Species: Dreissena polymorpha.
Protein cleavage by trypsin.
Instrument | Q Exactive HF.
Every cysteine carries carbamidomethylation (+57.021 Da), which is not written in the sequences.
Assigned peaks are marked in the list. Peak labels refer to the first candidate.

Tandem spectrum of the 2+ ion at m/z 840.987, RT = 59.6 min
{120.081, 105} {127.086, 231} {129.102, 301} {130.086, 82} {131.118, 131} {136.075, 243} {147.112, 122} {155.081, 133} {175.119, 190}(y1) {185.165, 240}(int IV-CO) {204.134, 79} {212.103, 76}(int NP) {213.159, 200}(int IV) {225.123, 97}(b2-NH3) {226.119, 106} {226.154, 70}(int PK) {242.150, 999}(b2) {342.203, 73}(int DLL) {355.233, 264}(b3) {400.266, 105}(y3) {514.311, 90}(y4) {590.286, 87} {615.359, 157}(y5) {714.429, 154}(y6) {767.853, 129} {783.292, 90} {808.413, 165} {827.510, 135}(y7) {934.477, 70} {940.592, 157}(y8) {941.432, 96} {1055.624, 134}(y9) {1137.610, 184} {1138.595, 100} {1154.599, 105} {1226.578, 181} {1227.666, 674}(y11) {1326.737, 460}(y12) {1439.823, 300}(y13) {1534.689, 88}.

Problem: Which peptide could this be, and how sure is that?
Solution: IQIVGDDLLVTNPKR (very high)

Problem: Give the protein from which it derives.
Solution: Enolase (DPMN_159151, A0A9D4IQG2), residues 314 to 328.

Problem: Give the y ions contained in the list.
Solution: y1, y3, y4, y5, y6, y7, y8, y9, y11, y12 and y13.

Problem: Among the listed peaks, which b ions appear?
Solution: b2 and b3.

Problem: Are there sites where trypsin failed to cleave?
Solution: 1 left uncut: after K14.